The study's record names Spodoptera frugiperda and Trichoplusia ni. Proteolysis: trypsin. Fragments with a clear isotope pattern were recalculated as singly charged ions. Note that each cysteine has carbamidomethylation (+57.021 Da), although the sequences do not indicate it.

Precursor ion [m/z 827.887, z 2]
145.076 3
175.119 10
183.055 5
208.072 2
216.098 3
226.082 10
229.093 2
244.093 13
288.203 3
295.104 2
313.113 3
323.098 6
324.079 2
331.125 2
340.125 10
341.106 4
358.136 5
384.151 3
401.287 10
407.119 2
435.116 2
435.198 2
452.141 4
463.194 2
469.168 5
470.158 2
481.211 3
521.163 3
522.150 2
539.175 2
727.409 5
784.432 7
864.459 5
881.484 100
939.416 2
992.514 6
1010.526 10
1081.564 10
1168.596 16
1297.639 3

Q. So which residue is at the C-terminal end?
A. It is arginine (R).

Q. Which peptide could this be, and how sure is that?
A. ENNESAEPGPNDIIR
P(correct): 99%

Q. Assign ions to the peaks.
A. [(881.484, "y8"), (1168.596, "y11"), (244.093, "b2"), (1081.564, "y10"), (226.082, "b2-H2O"), (340.125, "b3-H2O"), (175.119, "y1"), (401.287, "y3"), (1010.526, "y9"), (784.432, "y7"), (992.514, "y9-H2O"), (358.136, "b3"), (864.459, "y8-NH3"), (469.168, "b4-H2O"), (727.409, "y6"), (341.106, "b3-NH3"), (313.113, "int NES-H2O"), (288.203, "y2"), (384.151, "int GPND"), (1297.639, "y12"), (216.098, "a2"), (229.093, "int NN"), (331.125, "int NES")]